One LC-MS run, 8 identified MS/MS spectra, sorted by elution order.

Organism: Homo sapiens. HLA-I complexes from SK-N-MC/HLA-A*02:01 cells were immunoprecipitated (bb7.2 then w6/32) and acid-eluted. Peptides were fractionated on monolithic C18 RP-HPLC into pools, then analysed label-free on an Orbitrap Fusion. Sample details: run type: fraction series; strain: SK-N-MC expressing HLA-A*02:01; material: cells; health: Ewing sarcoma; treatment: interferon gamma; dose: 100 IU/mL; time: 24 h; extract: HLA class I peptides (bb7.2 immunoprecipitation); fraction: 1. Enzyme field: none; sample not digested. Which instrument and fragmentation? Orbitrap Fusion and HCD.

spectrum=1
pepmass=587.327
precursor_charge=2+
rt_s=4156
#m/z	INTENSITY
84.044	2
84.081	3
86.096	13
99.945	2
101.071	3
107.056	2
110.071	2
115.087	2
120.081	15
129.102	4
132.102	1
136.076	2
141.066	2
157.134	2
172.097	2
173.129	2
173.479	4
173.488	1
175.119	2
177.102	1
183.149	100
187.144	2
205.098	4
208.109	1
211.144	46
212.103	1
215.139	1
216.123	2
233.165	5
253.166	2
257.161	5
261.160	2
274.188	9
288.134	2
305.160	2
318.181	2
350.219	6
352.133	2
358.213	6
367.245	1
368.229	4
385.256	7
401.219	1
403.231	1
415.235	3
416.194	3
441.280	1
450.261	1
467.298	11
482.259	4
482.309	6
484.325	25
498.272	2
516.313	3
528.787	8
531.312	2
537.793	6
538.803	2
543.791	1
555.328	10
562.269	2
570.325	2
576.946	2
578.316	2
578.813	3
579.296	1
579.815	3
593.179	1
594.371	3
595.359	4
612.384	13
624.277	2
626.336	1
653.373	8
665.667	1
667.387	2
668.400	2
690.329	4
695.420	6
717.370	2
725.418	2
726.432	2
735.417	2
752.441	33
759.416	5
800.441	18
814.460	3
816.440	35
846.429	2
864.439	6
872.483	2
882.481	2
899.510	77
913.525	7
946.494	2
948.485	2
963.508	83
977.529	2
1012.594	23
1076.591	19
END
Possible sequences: {"PLFGM(ox)QPIRV": "99%"}
Protein match: Asparagine synthetase [glutamine-hydrolyzing] (ASNS, P08243) | Location: 55-64
Fragment matches: 274.19 [y2] | 484.33 [y4] | 612.38 [y5] | 759.42 [y6] | 816.44 [y7] | 963.51 [y8] | 482.26 [y8^2] | 1076.59 [y9] | 538.80 [y9^2] | 211.14 [b2] | 358.21 [b3] | 415.24 [b4] | 562.27 [b5] | 690.33 [b6] | 528.79 [b9^2] | 257.16 [y2-NH3] | 467.30 [y4-NH3] | 595.36 [y5-NH3] | 695.42 [y6-CH4SO] | 752.44 [y7-CH4SO] | 899.51 [y8-CH4SO] | 450.26 [y8-CH4SO^2] | 1012.59 [y9-CH4SO] | 498.27 [b5-CH4SO] | 183.15 [a2] | 555.33 [precursor-CH4SO^2] | 578.32 [precursor-H2O^2] | 578.81 [precursor-NH3^2] | 177.10 [internal-FG-CO] | 205.10 [internal-FG] | 233.17 [internal-LF-CO] | 261.16 [internal-LF] | 318.18 [internal-LFG] | 352.13 [internal-FGM(ox)] | 367.25 [internal-PIR] | 84.04 [imm(Q-NH3)] | 86.10 [imm(L/I)] | 101.07 [imm(Q)] | 120.08 [imm(F)]

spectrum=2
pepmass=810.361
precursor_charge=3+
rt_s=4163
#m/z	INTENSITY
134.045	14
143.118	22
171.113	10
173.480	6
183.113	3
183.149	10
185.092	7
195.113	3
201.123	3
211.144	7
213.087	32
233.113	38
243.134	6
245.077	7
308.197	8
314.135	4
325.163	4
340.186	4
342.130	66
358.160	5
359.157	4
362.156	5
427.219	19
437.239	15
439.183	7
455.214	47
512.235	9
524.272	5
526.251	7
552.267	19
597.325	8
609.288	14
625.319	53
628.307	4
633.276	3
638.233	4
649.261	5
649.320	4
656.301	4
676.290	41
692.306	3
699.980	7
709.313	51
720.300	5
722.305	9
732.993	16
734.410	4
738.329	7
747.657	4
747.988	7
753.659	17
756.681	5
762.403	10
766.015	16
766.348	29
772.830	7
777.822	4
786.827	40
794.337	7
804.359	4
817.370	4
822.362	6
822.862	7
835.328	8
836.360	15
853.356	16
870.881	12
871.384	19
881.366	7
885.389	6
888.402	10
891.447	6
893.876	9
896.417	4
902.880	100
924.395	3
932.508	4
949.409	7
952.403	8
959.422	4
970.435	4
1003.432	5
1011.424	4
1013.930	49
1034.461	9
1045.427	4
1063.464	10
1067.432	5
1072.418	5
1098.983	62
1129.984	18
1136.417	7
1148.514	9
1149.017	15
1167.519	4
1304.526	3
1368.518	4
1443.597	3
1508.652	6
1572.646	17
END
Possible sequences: {"AVPDEIPPLEGDEDASRM(ox)EEVD": "99%"}
Fragment matches: 134.05 [y1] | 233.11 [y2] | 362.16 [y3] | 638.23 [y5] | 794.34 [y6] | 881.37 [y7] | 952.40 [y8] | 1067.43 [y9] | 1368.52 [y12] | 902.88 [y16^2] | 959.42 [y17^2] | 1129.98 [y20^2] | 753.66 [y20^3] | 171.11 [b2] | 512.24 [b5] | 625.32 [b6] | 932.51 [b9] | 896.42 [b17^2] | 1034.46 [b19^2] | 1098.98 [b20^2] | 1148.51 [b21^2] | 817.37 [y7-CH4SO] | 888.40 [y8-CH4SO] | 1003.43 [y9-CH4SO] | 1304.53 [y12-CH4SO] | 870.88 [y16-CH4SO^2] | 893.88 [y16-H2O^2] | 143.12 [a2] | 597.33 [a6] | 804.36 [precursor-H2O^3] | 308.20 [internal-IPP] | 340.19 [internal-EIP] | 342.13 [internal-PDE] | 358.16 [internal-DEI] | 437.24 [internal-EIPP] | 455.21 [internal-PDEI] | 552.27 [internal-PDEIP] | 609.29 [internal-PPLEGD] | 649.32 [internal-PDEIPP] | 871.38 [y16-CH4SO^2 13C] | 1149.02 [b21^2 13C]

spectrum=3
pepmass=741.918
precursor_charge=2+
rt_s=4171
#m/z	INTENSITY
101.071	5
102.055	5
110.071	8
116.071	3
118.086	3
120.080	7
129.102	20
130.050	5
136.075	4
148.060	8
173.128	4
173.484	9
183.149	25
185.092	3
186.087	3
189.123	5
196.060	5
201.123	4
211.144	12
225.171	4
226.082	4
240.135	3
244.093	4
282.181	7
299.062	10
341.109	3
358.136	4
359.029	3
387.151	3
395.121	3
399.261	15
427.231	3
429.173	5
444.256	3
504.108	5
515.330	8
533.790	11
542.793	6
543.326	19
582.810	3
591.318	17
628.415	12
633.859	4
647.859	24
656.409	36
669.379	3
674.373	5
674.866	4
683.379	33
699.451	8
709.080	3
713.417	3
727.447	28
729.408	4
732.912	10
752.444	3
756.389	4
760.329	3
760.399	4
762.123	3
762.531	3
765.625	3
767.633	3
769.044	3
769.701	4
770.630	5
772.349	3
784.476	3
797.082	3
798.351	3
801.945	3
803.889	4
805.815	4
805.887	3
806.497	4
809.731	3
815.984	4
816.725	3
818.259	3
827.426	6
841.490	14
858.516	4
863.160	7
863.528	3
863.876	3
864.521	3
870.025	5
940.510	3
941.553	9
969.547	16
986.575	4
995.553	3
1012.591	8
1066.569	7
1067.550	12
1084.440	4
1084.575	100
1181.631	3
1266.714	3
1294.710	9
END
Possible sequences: {"RLSSVIANQDPIAV": "99%"}
Protein match: Pro-neuregulin-1, membrane-bound isoform (NRG1, Q02297) | Location: 627-640
Fragment matches: 118.09 [y1] | 189.12 [y2] | 399.26 [y4] | 756.39 [y7] | 827.43 [y8] | 940.51 [y9] | 444.26 [b4] | 543.33 [b5] | 656.41 [b6] | 727.45 [b7] | 841.49 [b8] | 969.55 [b9] | 1084.58 [b10] | 542.79 [b10^2] | 1181.63 [b11] | 591.32 [b11^2] | 1294.71 [b12] | 647.86 [b12^2] | 683.38 [b13^2] | 427.23 [b4-NH3] | 1066.57 [b10-H2O] | 1067.55 [b10-NH3] | 533.79 [b10-H2O^2] | 582.81 [b11-NH3^2] | 674.37 [b13-H2O^2] | 674.87 [b13-NH3^2] | 515.33 [a5] | 628.42 [a6] | 699.45 [a7] | 941.55 [a9] | 1266.71 [a12] | 732.91 [precursor-H2O^2] | 173.13 [internal-LS-CO] | 183.15 [internal-PI-CO] | 186.09 [internal-AN] | 201.12 [internal-LS] | 211.14 [internal-PI] | 244.09 [internal-QD] | 282.18 [internal-PIA] | 358.14 [internal-NQD] | 429.17 [internal-ANQD] | 101.07 [imm(Q)]

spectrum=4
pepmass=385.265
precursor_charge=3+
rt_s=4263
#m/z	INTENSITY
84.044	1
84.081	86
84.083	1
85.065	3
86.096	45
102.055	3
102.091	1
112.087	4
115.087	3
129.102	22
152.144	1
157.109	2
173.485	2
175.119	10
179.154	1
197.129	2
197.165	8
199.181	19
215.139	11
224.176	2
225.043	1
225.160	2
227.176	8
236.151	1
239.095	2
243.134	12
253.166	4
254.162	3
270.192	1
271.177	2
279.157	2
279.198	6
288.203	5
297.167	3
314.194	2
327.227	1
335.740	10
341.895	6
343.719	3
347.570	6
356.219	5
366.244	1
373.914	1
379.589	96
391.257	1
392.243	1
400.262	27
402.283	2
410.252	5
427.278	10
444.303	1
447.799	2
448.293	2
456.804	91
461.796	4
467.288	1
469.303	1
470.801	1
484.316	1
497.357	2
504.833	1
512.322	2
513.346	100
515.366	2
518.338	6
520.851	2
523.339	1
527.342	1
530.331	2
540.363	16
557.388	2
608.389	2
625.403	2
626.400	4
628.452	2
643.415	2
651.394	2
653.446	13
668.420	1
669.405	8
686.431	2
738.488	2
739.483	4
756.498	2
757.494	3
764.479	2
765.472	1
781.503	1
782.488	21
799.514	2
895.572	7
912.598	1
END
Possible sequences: {"KLLELIRRL": "99%"}
Fragment matches: 288.20 [y2] | 444.30 [y3] | 557.39 [y4] | 279.20 [y4^2] | 335.74 [y5^2] | 799.51 [y6] | 400.26 [y6^2] | 912.60 [y7] | 456.80 [y7^2] | 513.35 [y8^2] | 484.32 [b4] | 270.19 [y2-H2O] | 271.18 [y2-NH3] | 427.28 [y3-NH3] | 540.36 [y4-NH3] | 653.45 [y5-NH3] | 327.23 [y5-NH3^2] | 781.50 [y6-H2O] | 782.49 [y6-NH3] | 391.26 [y6-H2O^2] | 895.57 [y7-NH3] | 447.80 [y7-H2O^2] | 448.29 [y7-NH3^2] | 504.83 [y8-NH3^2] | 224.18 [b2-H2O] | 225.16 [b2-NH3] | 467.29 [b4-NH3] | 379.59 [precursor-NH3^3] | 199.18 [internal-LL-CO] | 215.14 [internal-LE-CO] | 227.18 [internal-LL] | 243.13 [internal-LE] | 356.22 [internal-LLE] | 469.30 [internal-LLEL] | 512.32 [internal-ELIR] | 84.04 [imm(E-H2O)] | 84.08 [imm(K-NH3)] | 86.10 [imm(L/I)] | 102.06 [imm(E)] | 112.09 [imm(R-NH3)]

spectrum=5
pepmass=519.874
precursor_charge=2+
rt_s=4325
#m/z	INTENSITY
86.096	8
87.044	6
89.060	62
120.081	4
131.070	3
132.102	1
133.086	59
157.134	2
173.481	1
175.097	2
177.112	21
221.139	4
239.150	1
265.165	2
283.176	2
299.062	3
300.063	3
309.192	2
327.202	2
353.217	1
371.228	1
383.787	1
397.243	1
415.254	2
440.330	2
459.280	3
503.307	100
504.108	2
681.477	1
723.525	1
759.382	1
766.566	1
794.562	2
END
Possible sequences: {"ALVRKLILL": "90%"}
Protein match: Glutathione peroxidase 7 (GPX7, Q96SL4) | Location: 174-182
Fragment matches: 132.10 [y1] | 681.48 [b6] | 794.56 [b7] | 157.13 [a2] | 766.57 [a7] | 86.10 [imm(L/I)]

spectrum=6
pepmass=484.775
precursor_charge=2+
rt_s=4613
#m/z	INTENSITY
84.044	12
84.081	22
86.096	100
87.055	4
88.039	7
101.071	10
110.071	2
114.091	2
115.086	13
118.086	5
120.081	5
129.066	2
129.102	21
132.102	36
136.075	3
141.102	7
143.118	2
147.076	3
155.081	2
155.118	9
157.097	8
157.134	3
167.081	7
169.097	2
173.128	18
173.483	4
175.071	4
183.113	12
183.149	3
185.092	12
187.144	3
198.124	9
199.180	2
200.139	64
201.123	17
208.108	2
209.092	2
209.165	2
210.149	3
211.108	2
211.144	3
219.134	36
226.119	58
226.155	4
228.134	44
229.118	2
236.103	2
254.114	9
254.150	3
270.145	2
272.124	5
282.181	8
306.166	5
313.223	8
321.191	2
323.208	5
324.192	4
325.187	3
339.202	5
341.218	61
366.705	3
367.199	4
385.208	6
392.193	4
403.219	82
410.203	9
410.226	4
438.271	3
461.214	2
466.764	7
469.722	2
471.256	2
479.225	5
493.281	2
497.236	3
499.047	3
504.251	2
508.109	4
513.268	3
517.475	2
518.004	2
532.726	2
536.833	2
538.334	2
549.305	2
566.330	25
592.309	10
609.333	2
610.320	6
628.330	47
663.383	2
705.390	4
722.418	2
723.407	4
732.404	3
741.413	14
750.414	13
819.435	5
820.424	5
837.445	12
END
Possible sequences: {"NLLPQPSSI": "99%"}
Protein match: Zinc finger CCHC domain-containing protein 8 (ZCCHC8, Q6NZY4) | Location: 137-145
Fragment matches: 132.10 [y1] | 219.13 [y2] | 306.17 [y3] | 403.22 [y4] | 628.33 [y6] | 741.41 [y7] | 228.13 [b2] | 341.22 [b3] | 438.27 [b4] | 566.33 [b5] | 663.38 [b6] | 750.41 [b7] | 837.45 [b8] | 114.09 [y1-H2O] | 201.12 [y2-H2O] | 385.21 [y4-H2O] | 513.27 [y5-H2O] | 610.32 [y6-H2O] | 723.41 [y7-H2O] | 211.11 [b2-NH3] | 323.21 [b3-H2O] | 324.19 [b3-NH3] | 549.31 [b5-NH3] | 732.40 [b7-H2O] | 819.44 [b8-H2O] | 820.42 [b8-NH3] | 87.06 [a1] | 200.14 [a2] | 313.22 [a3] | 538.33 [a5] | 722.42 [a7] | 147.08 [internal-SS-CO] | 157.10 [internal-PS-CO] | 167.08 [internal-PS-H2O] | 175.07 [internal-SS] | 183.15 [internal-LP-CO] | 185.09 [internal-PS] | 198.12 [internal-PQ-CO] | 211.14 [internal-LP] | 226.12 [internal-PQ] | 254.11 [internal-PSS-H2O] | 272.12 [internal-PSS] | 339.20 [internal-LPQ] | 410.20 [internal-PQPS] | 497.24 [internal-PQPSS] | 84.04 [imm(Q-NH3)] | 86.10 [imm(L/I)] | 101.07 [imm(Q)]

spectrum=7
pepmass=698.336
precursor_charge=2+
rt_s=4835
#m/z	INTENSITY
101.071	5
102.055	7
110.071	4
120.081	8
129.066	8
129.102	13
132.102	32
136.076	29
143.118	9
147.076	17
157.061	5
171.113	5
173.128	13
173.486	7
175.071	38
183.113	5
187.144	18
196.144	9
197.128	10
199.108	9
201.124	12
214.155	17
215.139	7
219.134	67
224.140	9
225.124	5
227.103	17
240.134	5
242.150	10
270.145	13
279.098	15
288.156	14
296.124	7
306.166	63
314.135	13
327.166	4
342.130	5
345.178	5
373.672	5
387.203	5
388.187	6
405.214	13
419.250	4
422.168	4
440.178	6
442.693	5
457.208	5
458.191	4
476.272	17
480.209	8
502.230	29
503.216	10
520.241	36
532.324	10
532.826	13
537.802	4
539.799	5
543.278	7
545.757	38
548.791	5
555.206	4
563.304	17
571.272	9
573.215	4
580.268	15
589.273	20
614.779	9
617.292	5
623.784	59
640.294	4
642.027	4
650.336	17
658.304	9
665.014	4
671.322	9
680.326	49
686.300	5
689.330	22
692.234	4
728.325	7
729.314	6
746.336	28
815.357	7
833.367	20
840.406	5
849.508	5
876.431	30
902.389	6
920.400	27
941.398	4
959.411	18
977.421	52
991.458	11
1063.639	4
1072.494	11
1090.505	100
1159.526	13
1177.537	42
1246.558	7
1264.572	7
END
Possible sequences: {"QLYDPESSGISSL": "99%"}
Protein match: DNA damage-binding protein 2 (DDB2, Q92466) | Location: 385-397
Fragment matches: 132.10 [y1] | 219.13 [y2] | 306.17 [y3] | 419.25 [y4] | 476.27 [y5] | 563.30 [y6] | 650.34 [y7] | 876.43 [y9] | 991.46 [y10] | 242.15 [b2] | 405.21 [b3] | 520.24 [b4] | 617.29 [b5] | 746.34 [b6] | 833.37 [b7] | 920.40 [b8] | 977.42 [b9] | 1090.51 [b10] | 1177.54 [b11] | 1264.57 [b12] | 201.12 [y2-H2O] | 288.16 [y3-H2O] | 224.14 [b2-H2O] | 225.12 [b2-NH3] | 387.20 [b3-H2O] | 388.19 [b3-NH3] | 502.23 [b4-H2O] | 503.22 [b4-NH3] | 728.33 [b6-H2O] | 729.31 [b6-NH3] | 815.36 [b7-H2O] | 902.39 [b8-H2O] | 959.41 [b9-H2O] | 1072.49 [b10-H2O] | 1159.53 [b11-H2O] | 1246.56 [b12-H2O] | 101.07 [a1] | 214.16 [a2] | 689.33 [precursor-H2O^2] | 143.12 [internal-GI-CO] | 147.08 [internal-SS-CO] | 157.06 [internal-SS-H2O] | 171.11 [internal-GI] | 175.07 [internal-SS] | 199.11 [internal-PE-CO] | 227.10 [internal-PE] | 279.10 [internal-YD] | 296.12 [internal-PES-H2O] | 314.14 [internal-PES] | 342.13 [internal-DPE] | 345.18 [internal-SSGI] | 458.19 [internal-PESSG] | 571.27 [internal-PESSGI] | 102.06 [imm(E)] | 136.08 [imm(Y)]

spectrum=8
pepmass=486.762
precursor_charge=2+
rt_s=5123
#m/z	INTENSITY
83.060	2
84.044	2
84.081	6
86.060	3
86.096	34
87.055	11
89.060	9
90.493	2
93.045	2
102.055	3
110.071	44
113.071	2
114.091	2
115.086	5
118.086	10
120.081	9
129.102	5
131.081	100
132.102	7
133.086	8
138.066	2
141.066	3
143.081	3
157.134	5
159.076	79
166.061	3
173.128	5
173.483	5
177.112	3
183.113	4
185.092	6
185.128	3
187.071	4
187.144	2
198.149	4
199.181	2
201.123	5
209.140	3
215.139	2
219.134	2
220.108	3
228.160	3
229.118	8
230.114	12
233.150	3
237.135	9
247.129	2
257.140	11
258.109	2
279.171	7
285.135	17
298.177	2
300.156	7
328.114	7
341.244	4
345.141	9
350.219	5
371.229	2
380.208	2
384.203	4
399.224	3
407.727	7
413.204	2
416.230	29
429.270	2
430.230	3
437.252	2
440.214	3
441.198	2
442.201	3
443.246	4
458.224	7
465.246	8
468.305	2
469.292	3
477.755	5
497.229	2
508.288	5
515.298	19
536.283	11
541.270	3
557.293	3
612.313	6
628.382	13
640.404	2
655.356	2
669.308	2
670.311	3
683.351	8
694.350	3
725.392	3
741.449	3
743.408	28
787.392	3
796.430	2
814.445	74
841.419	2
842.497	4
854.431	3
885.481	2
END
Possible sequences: {"SAADLVHFL": "99%"}
Protein match: Epidermal growth factor receptor kinase substrate 8 (EPS8, Q12929) | Location: 353-361
Fragment matches: 132.10 [y1] | 279.17 [y2] | 416.23 [y3] | 515.30 [y4] | 628.38 [y5] | 743.41 [y6] | 814.45 [y7] | 407.73 [y7^2] | 885.48 [y8] | 443.25 [y8^2] | 159.08 [b2] | 230.11 [b3] | 345.14 [b4] | 458.22 [b5] | 557.29 [b6] | 694.35 [b7] | 841.42 [b8] | 114.09 [y1-H2O] | 725.39 [y6-H2O] | 796.43 [y7-H2O] | 141.07 [b2-H2O] | 440.21 [b5-H2O] | 131.08 [a2] | 430.23 [a5] | 477.76 [precursor-H2O^2] | 115.09 [internal-AA-CO] | 143.08 [internal-AA] | 187.07 [internal-AD] | 201.12 [internal-DL-CO] | 209.14 [internal-VH-CO] | 229.12 [internal-DL] | 237.14 [internal-VH] | 257.14 [internal-HF-CO] | 258.11 [internal-AAD] | 285.14 [internal-HF] | 300.16 [internal-ADL] | 350.22 [internal-LVH] | 384.20 [internal-VHF] | 399.22 [internal-ADLV] | 465.25 [internal-DLVH] | 86.10 [imm(L/I)] | 110.07 [imm(H)] | 120.08 [imm(F)]